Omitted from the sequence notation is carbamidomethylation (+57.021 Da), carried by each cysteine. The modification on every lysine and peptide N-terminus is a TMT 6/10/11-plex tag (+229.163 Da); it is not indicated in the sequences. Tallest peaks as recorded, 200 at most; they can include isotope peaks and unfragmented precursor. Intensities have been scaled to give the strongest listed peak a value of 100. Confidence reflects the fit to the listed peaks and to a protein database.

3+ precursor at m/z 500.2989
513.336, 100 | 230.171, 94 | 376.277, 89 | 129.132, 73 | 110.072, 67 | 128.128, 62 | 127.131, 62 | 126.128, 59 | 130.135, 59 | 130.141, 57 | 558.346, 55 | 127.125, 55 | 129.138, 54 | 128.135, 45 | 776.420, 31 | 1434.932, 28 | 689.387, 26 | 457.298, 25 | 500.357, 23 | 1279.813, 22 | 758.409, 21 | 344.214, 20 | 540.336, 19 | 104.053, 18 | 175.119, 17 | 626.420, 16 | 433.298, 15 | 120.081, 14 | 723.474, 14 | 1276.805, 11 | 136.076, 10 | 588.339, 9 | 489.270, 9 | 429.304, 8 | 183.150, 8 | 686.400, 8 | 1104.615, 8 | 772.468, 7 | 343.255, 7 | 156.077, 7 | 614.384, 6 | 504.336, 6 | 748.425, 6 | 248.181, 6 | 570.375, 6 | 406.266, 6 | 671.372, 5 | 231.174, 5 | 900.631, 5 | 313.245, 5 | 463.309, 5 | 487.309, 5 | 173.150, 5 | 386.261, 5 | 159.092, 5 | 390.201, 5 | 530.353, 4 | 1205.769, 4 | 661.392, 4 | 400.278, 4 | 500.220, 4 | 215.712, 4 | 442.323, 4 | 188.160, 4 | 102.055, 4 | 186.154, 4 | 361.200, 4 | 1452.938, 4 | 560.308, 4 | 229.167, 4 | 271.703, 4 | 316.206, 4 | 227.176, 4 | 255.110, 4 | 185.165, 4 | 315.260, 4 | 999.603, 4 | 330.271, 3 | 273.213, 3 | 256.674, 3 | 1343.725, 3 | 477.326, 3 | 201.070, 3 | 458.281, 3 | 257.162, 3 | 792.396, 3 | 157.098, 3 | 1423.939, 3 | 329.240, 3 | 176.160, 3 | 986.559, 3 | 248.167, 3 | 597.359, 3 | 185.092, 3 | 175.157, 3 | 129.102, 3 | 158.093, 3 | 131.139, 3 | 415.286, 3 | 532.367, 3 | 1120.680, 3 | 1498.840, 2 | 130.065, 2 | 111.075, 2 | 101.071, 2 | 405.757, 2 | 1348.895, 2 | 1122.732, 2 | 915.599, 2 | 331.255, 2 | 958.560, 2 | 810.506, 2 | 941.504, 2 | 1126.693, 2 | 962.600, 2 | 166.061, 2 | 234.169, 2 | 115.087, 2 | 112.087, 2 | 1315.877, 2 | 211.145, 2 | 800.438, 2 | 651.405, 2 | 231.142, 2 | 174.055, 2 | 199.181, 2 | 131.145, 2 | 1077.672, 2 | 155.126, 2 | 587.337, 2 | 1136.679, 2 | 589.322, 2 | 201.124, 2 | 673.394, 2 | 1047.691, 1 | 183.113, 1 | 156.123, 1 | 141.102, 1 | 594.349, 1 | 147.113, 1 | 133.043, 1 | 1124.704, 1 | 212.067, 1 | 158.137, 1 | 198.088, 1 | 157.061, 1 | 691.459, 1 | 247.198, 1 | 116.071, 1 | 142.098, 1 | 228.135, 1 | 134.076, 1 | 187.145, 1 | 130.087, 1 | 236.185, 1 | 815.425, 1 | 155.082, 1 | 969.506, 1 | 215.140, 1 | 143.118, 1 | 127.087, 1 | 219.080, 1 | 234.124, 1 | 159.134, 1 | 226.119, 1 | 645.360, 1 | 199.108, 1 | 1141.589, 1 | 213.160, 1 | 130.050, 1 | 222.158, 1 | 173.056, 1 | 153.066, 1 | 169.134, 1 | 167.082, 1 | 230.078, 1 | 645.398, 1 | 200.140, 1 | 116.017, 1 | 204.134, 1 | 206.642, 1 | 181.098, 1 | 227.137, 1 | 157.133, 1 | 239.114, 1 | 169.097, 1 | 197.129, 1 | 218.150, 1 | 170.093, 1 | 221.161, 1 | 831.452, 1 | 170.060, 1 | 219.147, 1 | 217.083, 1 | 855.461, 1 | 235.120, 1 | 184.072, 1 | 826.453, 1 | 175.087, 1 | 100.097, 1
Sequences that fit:
  NLTMSPLHK (99%)
Mods: only the fixed ones | Molecular formula: C61[13C]8H117N15[15N]2O17S | Calculated monoisotopic mass: 1497.8743 Da | Matched intensity: 70% | Bonds covered: 8 of 8 | Source protein: Histone-lysine N-methyltransferase 2D (KMT2D, O14686) | Protein positions: 1602-1610 | Residues the ladder does not order: none
Peaks accounted for:
* 104.053 = imm M
* 110.072 = imm H
* 111.075 = imm H M+1
* 126.128 = tag reporter
* 127.125 = tag reporter
* 127.131 = tag reporter
* 128.128 = tag reporter
* 128.135 = tag reporter
* 129.132 = tag reporter
* 129.138 = tag reporter
* 130.135 = tag reporter
* 130.141 = tag reporter
* 131.139 = tag reporter
* 131.145 = tag reporter
* 157.098 = int SP-CO
* 167.082 = int SP-H2O
* 183.150 = int PL-CO
* 185.092 = int SP
* 187.145 = int LT-CO
* 197.129 = int LT-H2O
* 201.070 = int MS-H2O
* 211.145 = int PL
* 215.140 = int LT
* 219.080 = int MS
* 230.171 = intact tag
* 231.174 = intact tag M+1
* 344.214 = b1
* 376.277 = y1
* 405.757 = y5(2+)
* 429.304 = a2
* 457.298 = b2
* 513.336 = y2
* 530.353 = a3
* 540.336 = b3-H2O
* 558.346 = b3
* 626.420 = y3
* 661.392 = a4
* 671.372 = b4-H2O
* 689.387 = b4
* 723.474 = y4
* 748.425 = a5
* 758.409 = b5-H2O
* 776.420 = b5
* 810.506 = y5
* 855.461 = b6-H2O
* 958.560 = a7
* 986.559 = b7

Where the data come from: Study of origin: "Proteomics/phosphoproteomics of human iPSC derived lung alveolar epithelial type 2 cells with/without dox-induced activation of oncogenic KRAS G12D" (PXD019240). Sample source (organism): Homo sapiens. The digest was prepared with trypsin. These spectra were measured on Q Exactive HF-X. Where isotope peaks gave a fragment's charge, it was converted to its singly charged m/z.